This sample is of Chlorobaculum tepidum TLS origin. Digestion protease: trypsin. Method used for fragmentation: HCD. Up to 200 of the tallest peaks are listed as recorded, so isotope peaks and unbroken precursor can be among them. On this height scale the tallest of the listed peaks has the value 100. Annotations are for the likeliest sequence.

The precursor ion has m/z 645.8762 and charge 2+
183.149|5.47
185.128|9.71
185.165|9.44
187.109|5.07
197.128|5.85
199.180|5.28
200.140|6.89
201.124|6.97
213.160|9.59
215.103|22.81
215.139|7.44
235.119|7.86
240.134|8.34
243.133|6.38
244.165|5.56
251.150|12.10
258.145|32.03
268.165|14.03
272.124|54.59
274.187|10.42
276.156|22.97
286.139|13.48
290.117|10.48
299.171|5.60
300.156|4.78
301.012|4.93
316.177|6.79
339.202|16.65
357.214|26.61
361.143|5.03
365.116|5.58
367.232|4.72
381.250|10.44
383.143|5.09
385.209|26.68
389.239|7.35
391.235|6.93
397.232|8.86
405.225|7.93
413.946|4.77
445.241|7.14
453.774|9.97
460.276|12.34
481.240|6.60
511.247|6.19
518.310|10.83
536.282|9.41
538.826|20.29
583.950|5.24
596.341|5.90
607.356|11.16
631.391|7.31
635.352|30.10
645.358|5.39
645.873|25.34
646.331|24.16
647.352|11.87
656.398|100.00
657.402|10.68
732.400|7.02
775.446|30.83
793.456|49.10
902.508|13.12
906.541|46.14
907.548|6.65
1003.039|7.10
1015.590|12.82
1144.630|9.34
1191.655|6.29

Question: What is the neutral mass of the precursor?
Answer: 1289.738 Da, i.e. (m/z − 1.00728) × 2.

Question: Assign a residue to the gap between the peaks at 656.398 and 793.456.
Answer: The gap is 137.058, which matches histidine (H), residue mass 137.059.

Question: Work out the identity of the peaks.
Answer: 185.128 is AI internal, 187.109 is a2, 197.128 is PV internal, 215.103 is b2, 215.139 is IE-28 internal, 235.119 is HP internal, 243.133 is IE internal, 251.150 is IH internal, 258.145 is y2-18, 268.165 is PVA internal, 272.124 is b3, 276.156 is y2, 286.139 is DGI internal, 357.214 is a4, 381.250 is PVAI internal, 385.209 is b4, 389.239 is y3, 397.232 is y7(2+), 405.225 is HPVA internal, 453.774 is y8(2+), 460.276 is y4, 538.826 is y10(2+), 596.341 is y11(2+), 607.356 is a6, 635.352 is b6, 645.873 is prec(2+), 656.398 is y6, 657.402 is y6+i, 732.400 is b7, 775.446 is y7-18, 793.456 is y7, 902.508 is b9, 906.541 is y8, 907.548 is y8+i, 1015.590 is b10, 1144.630 is b11

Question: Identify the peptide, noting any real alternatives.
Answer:
- VDGIIHPVAIEK (confident, 99%)

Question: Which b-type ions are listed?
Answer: b2, b3, b4, b6, b7, b9, b10 and b11.

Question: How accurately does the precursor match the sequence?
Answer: The expected m/z is 645.8744, making the error +2.7 ppm.

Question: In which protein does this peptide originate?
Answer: Ribonuclease Y (rny, Q8KEF5), residues 279 to 290.

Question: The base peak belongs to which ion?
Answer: For m/z 656.398, the assignment is y6: the last 6 residues (PVAIEK), charge 1+.